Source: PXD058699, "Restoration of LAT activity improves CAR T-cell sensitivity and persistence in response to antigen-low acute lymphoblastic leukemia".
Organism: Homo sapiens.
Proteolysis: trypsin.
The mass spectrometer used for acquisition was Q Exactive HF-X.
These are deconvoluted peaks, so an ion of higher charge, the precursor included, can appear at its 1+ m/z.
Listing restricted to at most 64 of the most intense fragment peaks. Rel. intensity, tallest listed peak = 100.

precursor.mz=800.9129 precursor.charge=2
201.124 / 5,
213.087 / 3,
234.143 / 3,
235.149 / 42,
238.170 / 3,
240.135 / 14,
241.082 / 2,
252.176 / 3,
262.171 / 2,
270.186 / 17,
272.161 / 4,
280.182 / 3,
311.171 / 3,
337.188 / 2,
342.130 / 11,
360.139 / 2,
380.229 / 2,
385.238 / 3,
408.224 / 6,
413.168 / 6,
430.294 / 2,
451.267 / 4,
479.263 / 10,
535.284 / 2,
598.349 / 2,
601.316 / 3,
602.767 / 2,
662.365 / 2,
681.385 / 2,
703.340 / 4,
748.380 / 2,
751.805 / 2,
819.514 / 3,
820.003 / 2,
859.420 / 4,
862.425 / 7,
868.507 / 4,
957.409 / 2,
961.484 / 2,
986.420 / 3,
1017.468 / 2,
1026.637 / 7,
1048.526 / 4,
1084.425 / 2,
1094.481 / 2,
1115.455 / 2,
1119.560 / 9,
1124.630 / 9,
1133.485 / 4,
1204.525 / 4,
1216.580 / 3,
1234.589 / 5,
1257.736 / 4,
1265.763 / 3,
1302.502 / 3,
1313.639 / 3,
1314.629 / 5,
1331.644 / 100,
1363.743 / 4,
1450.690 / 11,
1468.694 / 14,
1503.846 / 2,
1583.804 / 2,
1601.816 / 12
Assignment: K[Label:2H(4)]HPDASVNFSEFSK[Label:2H(4)] [firm, 99%]
Modified residues: a SILAC label on K1 and a SILAC label on K14 | Chemical formula: C71H97[2H]8N19O23 | Calculated monoisotopic mass: 1599.8133 Da | Precursor mass error: -1.3 ppm | Intensity explained: 46% | Protein match: High mobility group protein B1 (HMGB1, P09429) | Protein positions: 30-43 | Observed mass: 1599.811 Da
Fragment annotation:
238.170	y2+
385.238	y3+
601.316	y5+
748.380	y6+
862.425	y7+
961.484	y8+
1048.526	y9+
1119.560	y10+
1234.589	y11+
1331.644	y12+
1468.694	y13+
270.186	b2+
1216.580	b11+
1450.690	b13+
1313.639	y12-H2O+
252.176	b2-H2O+
213.087	internal PD